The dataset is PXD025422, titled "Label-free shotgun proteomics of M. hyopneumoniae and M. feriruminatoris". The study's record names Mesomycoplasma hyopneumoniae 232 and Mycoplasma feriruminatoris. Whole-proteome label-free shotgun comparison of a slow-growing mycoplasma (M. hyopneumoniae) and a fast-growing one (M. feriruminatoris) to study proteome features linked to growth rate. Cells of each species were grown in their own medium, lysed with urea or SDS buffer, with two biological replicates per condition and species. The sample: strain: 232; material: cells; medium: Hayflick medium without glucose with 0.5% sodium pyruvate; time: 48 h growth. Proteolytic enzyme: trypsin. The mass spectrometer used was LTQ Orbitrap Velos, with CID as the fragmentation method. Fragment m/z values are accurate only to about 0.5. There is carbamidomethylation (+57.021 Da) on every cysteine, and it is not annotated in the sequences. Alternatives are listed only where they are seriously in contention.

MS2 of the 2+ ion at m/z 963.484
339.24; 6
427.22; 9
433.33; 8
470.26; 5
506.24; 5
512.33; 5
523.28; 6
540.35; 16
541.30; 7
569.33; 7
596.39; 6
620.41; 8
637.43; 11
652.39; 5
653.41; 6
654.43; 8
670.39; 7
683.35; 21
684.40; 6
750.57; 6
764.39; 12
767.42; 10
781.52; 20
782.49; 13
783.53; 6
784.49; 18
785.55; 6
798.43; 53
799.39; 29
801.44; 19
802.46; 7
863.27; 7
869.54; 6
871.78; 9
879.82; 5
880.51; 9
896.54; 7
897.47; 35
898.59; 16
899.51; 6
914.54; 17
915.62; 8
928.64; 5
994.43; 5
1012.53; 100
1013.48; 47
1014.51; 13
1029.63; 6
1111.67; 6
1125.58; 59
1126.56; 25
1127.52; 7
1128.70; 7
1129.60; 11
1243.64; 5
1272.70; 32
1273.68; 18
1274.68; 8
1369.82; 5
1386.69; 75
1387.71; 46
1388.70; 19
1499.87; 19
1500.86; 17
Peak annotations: b(4) = 427.22, y(4) = 433.33, a(5) = 512.33, b(5)-NH3 = 523.28, b(5) = 540.35, b(5) iso1 = 541.30, y(5) = 596.39, b(6)-NH3 = 637.43, b(6) = 654.43, y(6) = 683.35, y(6) iso1 = 684.40, y(13)++ = 750.57, b(7)-NH3 = 784.49, b(7)-NH3 iso1 = 785.55, y(7) = 798.43, y(7) iso1 = 799.39, b(7) = 801.44, b(7) iso1 = 802.46, y(15)++ = 871.78, y(8)-NH3 = 880.51, b(8)-H2O = 896.54, y(8) = 897.47, y(8) iso1 = 898.59, b(8) = 914.54, b(8) iso1 = 915.62, y(9)-H2O = 994.43, y(9) = 1012.53, y(9) iso1 = 1013.48, b(9) = 1029.63, b(10)-NH3 = 1111.67, y(10) = 1125.58, y(10) iso1 = 1126.56, b(11) = 1243.64, y(11) = 1272.70, y(11) iso1 = 1273.68, y(12) = 1386.69, y(12) iso1 = 1387.71, y(13) = 1499.87, y(13) iso1 = 1500.86
Assignment: ALNQINFIDVDSYGQTK [secure]
Theoretical neutral mass: 1924.9531 Da; Matched intensity: 79%; Bonds covered: 11 of 16; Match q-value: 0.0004; Source protein: Thioredoxin reductase (trxB, Q601C1); Location: 252-268; Residues the ladder does not order: A1-L2, N3-Q4, G14-K17